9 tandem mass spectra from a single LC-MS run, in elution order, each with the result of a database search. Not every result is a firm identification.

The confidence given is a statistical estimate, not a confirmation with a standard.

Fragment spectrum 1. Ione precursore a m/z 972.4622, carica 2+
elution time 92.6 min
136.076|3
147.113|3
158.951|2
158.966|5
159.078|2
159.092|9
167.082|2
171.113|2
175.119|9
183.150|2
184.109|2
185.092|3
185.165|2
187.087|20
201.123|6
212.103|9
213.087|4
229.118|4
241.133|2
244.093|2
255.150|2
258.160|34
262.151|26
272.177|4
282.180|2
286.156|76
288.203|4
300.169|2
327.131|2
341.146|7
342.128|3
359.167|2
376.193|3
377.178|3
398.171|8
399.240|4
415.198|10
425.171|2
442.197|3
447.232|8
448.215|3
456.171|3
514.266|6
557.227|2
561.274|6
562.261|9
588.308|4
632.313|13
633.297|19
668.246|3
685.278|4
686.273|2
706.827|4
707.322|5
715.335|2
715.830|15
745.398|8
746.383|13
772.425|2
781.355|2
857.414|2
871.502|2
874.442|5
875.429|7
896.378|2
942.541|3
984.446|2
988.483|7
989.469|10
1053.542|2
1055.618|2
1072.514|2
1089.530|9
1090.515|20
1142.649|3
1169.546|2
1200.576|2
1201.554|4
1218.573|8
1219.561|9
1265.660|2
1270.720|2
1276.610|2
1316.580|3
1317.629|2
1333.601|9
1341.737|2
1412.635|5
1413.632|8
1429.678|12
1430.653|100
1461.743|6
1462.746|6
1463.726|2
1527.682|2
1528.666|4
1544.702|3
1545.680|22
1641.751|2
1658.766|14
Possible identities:
1. VWLDPNETN(deam)EIANANSR - 35%
2. VWLDPNETNEIAN(deam)ANSR - 35%
3. VWLDPNETNEIANAN(deam)SR - 15%
4. VWLDPN(deam)ETNEIANANSR - 10%
Protein match: Large ribosomal subunit protein eL19 (Rpl19, P84099); Protein's organism: Mus musculus
Fragment annotation for the first candidate:
175.12	y1
262.15	y2
376.19	y3
447.23	y4
561.27	y5
632.31	y6
745.40	y7
874.44	y8
989.47	y9
1090.52	y10
1219.56	y11
1333.60	y12
1430.65	y13
715.83	y13 2+
1545.68	y14
1658.77	y15
286.16	b2
399.24	b3
514.27	b4
359.17	y3-NH3
857.41	y8-NH3
1201.55	y11-H2O
1316.58	y12-NH3
1412.64	y13-H2O
1413.63	y13-NH3
706.83	y13-H2O 2+
707.32	y13-NH3 2+
1527.68	y14-H2O
1528.67	y14-NH3
1641.75	y15-NH3
258.16	a2
184.11	internal PN-CO
185.09	internal DP-CO
201.12	internal LD-CO
212.10	internal PN
213.09	internal DP
229.12	internal LD
244.09	internal NE
272.18	internal WL-CO
300.17	internal WL
327.13	internal DPN
341.15	internal PNE
415.20	internal WLD
442.20	internal PNET
456.17	internal DPNE
159.09	imm. W

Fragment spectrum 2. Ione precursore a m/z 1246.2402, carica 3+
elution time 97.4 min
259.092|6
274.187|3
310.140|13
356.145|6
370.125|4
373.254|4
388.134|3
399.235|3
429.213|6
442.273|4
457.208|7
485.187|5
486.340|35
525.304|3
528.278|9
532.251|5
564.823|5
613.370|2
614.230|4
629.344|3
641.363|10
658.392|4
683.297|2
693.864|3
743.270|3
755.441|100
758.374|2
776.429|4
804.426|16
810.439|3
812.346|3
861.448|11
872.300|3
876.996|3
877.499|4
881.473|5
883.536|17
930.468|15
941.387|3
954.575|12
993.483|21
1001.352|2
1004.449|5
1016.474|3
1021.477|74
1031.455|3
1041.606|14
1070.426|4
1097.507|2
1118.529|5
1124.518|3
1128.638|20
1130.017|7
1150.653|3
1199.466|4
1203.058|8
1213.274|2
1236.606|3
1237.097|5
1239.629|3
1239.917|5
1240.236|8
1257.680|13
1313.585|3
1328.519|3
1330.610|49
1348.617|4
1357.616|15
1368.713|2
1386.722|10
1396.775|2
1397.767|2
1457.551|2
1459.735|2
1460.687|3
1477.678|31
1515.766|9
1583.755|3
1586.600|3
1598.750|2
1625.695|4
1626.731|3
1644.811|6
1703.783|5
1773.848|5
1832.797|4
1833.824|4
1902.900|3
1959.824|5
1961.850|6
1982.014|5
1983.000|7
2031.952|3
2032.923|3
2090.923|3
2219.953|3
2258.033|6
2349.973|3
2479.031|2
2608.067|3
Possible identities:
1. REIELYGC(cam)PPDFPEEEEEEEESSAKPGDIVVR with an M+2 precursor - 99%
Modifications: carbamidomethylation on C8; Protein match: Leucine--tRNA ligase, cytoplasmic (Lars1, Q8BMJ2); Protein's organism: Mus musculus
Fragment annotation:
274.19	y2
373.25	y3
486.34	y4
658.39	y6
755.44	y7
883.54	y8
442.27	y8 2+
954.58	y9
1041.61	y10
1128.64	y11
564.82	y11 2+
1257.68	y12
629.34	y12 2+
1386.72	y13
693.86	y13 2+
1515.77	y14
1644.81	y15
1773.85	y16
1902.90	y17
2031.95	y18
1016.47	y18 2+
2258.03	y20
1203.06	y21 2+
1357.62	y24 2+
399.24	b3
528.28	b4
641.36	b5
804.43	b6
861.45	b7
1021.48	b8
1118.53	b9
1330.61	b11
1477.68	b12
1703.78	b14
1961.85	b16
2219.95	b18
1368.71	y13-H2O
1348.62	y24-H2O 2+
1004.45	b8-NH3
1313.59	b11-NH3
613.37	a5
776.43	a6
993.48	a8
259.09	internal EE
310.14	internal PPD
356.15	internal PEE
370.13	internal EEE-H2O
388.13	internal EEE
457.21	internal PPDF
485.19	internal PEEE
614.23	internal PEEEE
743.27	internal PEEEEE

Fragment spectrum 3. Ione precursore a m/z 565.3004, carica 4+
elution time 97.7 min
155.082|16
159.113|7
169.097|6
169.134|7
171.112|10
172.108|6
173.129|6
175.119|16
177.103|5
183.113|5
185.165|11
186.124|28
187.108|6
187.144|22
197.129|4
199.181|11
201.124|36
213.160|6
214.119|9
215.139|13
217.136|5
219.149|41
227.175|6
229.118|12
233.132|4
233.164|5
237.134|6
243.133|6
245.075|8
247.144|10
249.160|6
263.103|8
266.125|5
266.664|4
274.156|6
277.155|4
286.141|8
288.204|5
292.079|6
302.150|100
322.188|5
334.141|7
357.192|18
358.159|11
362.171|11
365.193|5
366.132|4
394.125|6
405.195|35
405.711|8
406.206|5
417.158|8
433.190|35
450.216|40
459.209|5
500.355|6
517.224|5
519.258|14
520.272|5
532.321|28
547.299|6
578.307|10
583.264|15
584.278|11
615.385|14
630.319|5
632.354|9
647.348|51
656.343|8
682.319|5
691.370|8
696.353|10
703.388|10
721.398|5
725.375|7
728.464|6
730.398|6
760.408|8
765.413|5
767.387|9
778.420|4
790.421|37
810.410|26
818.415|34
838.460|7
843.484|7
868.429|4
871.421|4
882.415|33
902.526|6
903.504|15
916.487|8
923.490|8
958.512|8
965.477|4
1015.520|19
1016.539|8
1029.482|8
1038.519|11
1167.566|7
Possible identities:
1. NVVHQLSVTLEDLYN(deam)GATRK - 90%
Modifications: deamidation on N15; Protein match: DnaJ homolog subfamily A member 1 (Dnaja1, P63037); Protein's organism: Mus musculus
Fragment annotation:
532.32	y5
266.66	y5 2+
647.35	y6
810.41	y7
405.71	y7 2+
923.49	y8
1038.52	y9
1167.57	y10
214.12	b2
578.31	b5
778.42	b7
630.32	y6-NH3
760.41	b7-H2O
186.12	a2

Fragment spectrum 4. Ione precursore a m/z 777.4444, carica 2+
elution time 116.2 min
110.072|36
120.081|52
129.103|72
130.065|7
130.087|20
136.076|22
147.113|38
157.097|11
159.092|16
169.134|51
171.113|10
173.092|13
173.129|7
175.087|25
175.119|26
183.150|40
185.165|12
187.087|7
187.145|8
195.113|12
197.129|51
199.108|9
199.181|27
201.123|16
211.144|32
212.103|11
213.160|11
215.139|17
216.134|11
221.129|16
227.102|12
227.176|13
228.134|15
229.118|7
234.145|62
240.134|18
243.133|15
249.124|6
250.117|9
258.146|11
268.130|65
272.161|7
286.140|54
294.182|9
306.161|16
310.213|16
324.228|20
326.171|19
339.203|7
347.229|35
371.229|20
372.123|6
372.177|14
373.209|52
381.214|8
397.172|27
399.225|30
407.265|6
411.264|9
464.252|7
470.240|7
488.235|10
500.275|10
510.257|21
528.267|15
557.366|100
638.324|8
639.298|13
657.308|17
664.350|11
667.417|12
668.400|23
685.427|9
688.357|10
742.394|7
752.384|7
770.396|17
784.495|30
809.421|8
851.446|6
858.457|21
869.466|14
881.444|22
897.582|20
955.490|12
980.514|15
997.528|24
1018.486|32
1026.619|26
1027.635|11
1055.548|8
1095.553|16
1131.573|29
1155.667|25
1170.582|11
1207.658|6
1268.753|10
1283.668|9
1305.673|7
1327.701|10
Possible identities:
1. (fo)-KELEEIVQPIISK - 85%
Modifications: formylation on the N-terminus; Protein match: Endoplasmic reticulum chaperone BiP (Hspa5, P20029); Protein's organism: Mus musculus
Fragment annotation:
147.11	y1
234.15	y2
347.23	y3
557.37	y5
685.43	y6
784.50	y7
897.58	y8
1026.62	y9
1155.67	y10
1268.75	y11
157.10	b1
286.14	b2
399.23	b3
528.27	b4
657.31	b5
770.40	b6
869.47	b7
997.53	b8
1207.66	b10
130.09	y1-NH3
216.13	y2-H2O
667.42	y6-H2O
668.40	y6-NH3
268.13	b2-H2O
381.21	b3-H2O
510.26	b4-H2O
639.30	b5-H2O
752.38	b6-H2O
851.45	b7-H2O
129.10	a1
258.15	a2
371.23	a3
500.28	a4
173.13	internal IS-CO
183.15	internal PI-CO
185.17	internal IV-CO
199.18	internal II-CO
201.12	internal IS
211.14	internal PI
213.16	internal IV
215.14	internal EL-CO
227.18	internal II
228.13	internal VQ
243.13	internal EL
324.23	internal PII
339.20	internal QPI
372.18	internal ELE
411.26	internal PIIS

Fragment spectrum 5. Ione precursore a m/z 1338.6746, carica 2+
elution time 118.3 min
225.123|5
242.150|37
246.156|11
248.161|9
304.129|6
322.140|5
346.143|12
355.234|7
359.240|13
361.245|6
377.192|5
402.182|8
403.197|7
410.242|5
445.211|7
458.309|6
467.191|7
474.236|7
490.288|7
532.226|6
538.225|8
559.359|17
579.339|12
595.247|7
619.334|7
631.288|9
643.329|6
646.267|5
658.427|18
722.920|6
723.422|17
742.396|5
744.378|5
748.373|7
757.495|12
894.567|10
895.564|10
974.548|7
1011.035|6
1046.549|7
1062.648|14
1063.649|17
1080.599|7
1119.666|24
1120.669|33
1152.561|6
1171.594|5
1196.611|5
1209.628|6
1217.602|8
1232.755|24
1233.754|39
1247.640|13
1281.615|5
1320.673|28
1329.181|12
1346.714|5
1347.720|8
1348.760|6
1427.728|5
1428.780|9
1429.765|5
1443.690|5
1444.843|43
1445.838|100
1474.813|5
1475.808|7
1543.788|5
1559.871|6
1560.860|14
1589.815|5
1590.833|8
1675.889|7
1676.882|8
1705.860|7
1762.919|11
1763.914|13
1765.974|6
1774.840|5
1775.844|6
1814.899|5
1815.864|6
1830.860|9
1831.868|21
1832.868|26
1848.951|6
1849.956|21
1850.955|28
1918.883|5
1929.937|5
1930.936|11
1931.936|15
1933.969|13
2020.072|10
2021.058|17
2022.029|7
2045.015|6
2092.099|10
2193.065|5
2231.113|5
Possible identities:
1. LQIQC(cam)VVEDDKVGTDLLEEEITK with an M+2 precursor - 85%
Modifications: carbamidomethylation on C5; Protein match: Elongation factor 1-delta (Eef1d, P57776); Protein's organism: Mus musculus
Fragment annotation:
248.16	y2
361.25	y3
490.29	y4
619.33	y5
748.37	y6
974.55	y8
1247.64	y11
1346.71	y12
1474.81	y13
1589.82	y14
242.15	b2
355.23	b3
643.33	b5
742.40	b6
1427.73	b12
1815.86	y16-H2O
225.12	b2-NH3
1329.18	precursor-NH3 2+
1347.72	y12 iso1
1475.81	y13 iso1

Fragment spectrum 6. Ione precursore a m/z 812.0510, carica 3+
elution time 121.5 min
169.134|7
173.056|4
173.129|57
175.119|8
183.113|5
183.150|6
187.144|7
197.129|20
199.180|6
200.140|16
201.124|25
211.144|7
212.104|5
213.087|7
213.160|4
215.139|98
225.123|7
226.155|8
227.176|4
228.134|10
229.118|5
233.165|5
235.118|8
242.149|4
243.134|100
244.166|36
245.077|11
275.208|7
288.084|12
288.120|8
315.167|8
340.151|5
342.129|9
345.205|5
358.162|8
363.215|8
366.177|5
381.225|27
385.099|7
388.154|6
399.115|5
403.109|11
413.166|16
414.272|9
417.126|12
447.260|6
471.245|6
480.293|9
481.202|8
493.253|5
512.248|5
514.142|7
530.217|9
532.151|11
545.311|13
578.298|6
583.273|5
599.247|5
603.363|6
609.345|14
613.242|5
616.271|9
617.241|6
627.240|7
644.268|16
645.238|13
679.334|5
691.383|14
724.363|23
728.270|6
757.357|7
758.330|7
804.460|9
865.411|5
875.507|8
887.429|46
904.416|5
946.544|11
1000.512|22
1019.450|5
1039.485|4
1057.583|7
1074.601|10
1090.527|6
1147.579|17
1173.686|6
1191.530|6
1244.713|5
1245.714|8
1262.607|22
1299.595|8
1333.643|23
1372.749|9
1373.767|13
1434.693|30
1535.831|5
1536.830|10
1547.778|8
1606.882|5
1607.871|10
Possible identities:
1. IEIDN(deam)GDELTADFLYDEVHPK - 80%
2. IEIDNGDELTADFLYDEVHPK with an M+1 precursor - 10%
Protein match: Twinfilin-1 (Twf1, Q91YR1); Protein's organism: Mus musculus
Fragment annotation for the first candidate:
244.17	y2
381.23	y3
480.29	y4
724.36	y6
887.43	y7
1000.51	y8
1147.58	y9
1262.61	y10
1333.64	y11
1434.69	y12
1547.78	y13
243.13	b2
471.25	b4
226.16	y2-H2O
363.22	y3-H2O
225.12	b2-H2O
215.14	a2
173.06	internal N(deam)G
201.12	internal ID-CO
229.12	internal ID
235.12	internal HP
245.08	internal DE
288.08	internal DN(deam)G
288.12	internal TAD
340.15	internal EID-H2O
358.16	internal EID
366.18	internal EVH
403.11	internal DN(deam)GD
417.13	internal N(deam)GDE
481.20	internal DEVH

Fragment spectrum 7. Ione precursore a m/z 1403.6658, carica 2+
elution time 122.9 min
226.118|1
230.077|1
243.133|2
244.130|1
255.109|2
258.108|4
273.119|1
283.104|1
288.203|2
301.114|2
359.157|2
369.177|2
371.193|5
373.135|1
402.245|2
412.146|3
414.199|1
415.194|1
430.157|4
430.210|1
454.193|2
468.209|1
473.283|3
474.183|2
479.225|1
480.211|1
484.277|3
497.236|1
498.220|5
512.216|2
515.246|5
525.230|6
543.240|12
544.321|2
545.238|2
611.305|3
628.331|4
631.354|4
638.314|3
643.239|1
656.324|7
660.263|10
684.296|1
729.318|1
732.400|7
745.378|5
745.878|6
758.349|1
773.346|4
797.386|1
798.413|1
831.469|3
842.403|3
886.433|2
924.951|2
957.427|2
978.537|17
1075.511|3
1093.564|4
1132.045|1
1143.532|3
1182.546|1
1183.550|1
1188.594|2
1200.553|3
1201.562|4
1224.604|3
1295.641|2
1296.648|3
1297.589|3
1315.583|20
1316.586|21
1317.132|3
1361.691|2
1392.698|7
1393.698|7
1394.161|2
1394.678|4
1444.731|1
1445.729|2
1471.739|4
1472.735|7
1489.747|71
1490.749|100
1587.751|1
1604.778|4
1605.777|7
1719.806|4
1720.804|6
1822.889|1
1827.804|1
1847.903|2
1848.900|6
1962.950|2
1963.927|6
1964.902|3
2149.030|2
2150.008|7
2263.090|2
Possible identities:
1. GDGAELIWDKDDPPAMDFVTSAANLR with an M+2 precursor - 99%
Modifications: none; Protein match: SUMO-activating enzyme subunit 2 (Uba2, Q9Z1F9); Protein's organism: Mus musculus
Fragment annotation:
288.20	y2
402.25	y3
473.28	y4
544.32	y5
631.35	y6
732.40	y7
831.47	y8
978.54	y9
1093.56	y10
1224.60	y11
1295.64	y12
1392.70	y13
1489.75	y14
745.38	y14 2+
1604.78	y15
1719.81	y16
1847.90	y17
230.08	b3
301.11	b4
430.16	b5
543.24	b6
656.32	b7
842.40	b8
957.43	b9
1200.55	b11
1315.58	b12
1471.74	y14-H2O
1587.75	y15-NH3
283.10	b4-H2O
412.15	b5-H2O
525.23	b6-H2O
638.31	b7-H2O
1182.55	b11-H2O
273.12	a4
515.25	a6
628.33	a7
1394.16	precursor-NH3 2+
243.13	internal EL
244.13	internal DK
258.11	internal GAE
359.16	internal DKD
371.19	internal GAEL
373.14	internal DGAE
430.21	internal WDK
474.18	internal DKDD
512.22	internal PPAMD
545.24	internal WDKD
745.88	y14 2+ iso1
1183.55	b11-H2O iso1
1201.56	b11 iso1
1296.65	y12 iso1
1316.59	b12 iso1
1393.70	y13 iso1
1472.74	y14-H2O iso1
1490.75	y14 iso1
1605.78	y15 iso1
1720.80	y16 iso1
1848.90	y17 iso1

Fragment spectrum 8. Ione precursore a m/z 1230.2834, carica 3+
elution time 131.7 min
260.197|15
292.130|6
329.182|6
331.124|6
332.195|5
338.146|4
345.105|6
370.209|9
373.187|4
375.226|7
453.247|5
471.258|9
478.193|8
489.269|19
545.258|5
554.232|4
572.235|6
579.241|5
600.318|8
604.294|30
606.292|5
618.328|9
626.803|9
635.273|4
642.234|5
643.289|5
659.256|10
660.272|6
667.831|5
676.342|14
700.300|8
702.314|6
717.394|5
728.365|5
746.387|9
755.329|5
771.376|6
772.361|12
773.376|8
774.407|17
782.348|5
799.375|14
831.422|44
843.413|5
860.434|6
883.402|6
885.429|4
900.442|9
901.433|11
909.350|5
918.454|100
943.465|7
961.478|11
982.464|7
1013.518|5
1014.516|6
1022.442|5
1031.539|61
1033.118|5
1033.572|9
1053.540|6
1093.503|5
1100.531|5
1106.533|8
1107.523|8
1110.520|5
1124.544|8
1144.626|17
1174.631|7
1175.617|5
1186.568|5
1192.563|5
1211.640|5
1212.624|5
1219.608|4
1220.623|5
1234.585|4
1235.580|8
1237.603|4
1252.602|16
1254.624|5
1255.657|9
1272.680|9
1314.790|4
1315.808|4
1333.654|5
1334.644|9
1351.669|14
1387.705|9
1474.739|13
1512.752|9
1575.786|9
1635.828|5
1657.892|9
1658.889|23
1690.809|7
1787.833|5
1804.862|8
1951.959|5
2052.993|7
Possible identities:
1. AAVQTFQNTYQVLAVTFNDTSDQIISGGIDNDIK with an M+2 precursor - 99%
Modifications: none; Protein match: U5 small nuclear ribonucleoprotein 40 kDa protein (Snrnp40, Q6PE01); Protein's organism: Mus musculus
Fragment annotation:
260.20	y2
375.23	y3
489.27	y4
604.29	y5
774.41	y7
831.42	y8
918.45	y9
1031.54	y10
1144.63	y11
1272.68	y12
1387.71	y13
1474.74	y14
1575.79	y15
1690.81	y16
1804.86	y17
1951.96	y18
2052.99	y19
370.21	b4
471.26	b5
618.33	b6
746.39	b7
860.43	b8
961.48	b9
1124.54	b10
1252.60	b11
1351.67	b12
900.44	y9-H2O
901.43	y9-NH3
1013.52	y10-H2O
1014.52	y10-NH3
1255.66	y12-NH3
1787.83	y17-NH3
453.25	b5-H2O
600.32	b6-H2O
728.37	b7-H2O
843.41	b8-NH3
943.47	b9-H2O
1106.53	b10-H2O
1107.52	b10-NH3
1234.59	b11-H2O
1235.58	b11-NH3
1333.65	b12-H2O
1334.64	b12-NH3
292.13	internal YQ
329.18	internal VQT
331.12	internal NDT
345.11	internal DND
478.19	internal TFND

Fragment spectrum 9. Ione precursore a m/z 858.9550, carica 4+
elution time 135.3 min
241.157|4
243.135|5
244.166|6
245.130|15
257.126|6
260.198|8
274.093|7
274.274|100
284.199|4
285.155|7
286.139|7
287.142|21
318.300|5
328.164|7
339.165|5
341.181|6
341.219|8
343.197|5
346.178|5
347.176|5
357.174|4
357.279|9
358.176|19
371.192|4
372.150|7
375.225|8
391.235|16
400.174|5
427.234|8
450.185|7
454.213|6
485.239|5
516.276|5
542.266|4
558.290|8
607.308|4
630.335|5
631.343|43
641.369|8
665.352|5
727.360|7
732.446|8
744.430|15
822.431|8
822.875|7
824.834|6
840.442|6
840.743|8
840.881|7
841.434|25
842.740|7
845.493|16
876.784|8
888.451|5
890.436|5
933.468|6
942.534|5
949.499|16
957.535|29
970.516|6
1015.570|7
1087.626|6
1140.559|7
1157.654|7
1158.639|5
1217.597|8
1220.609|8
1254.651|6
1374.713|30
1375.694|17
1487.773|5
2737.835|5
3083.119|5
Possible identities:
1. LTPFTVSENLNLALNSASAIGC(cam)TVVNIGAQDLK with an M+2 precursor - 80%
Fragment annotation:
260.20	y2
375.23	y3
631.34	y6
744.43	y7
957.54	y9
1157.65	y11
1374.71	y13
841.43	y8-NH3
641.37	b6-H2O
284.20	a3
257.13	internal GAQ
285.16	internal NIG
328.16	internal TPF-H2O
341.22	internal LNL
343.20	internal ASAI
346.18	internal TPF
372.15	internal GAQD

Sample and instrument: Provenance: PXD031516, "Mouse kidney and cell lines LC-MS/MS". The sample was taken from Mus musculus. Conditions of this sample: genotype: wild type. enzyme=trypsin. Dissociation method: HCD.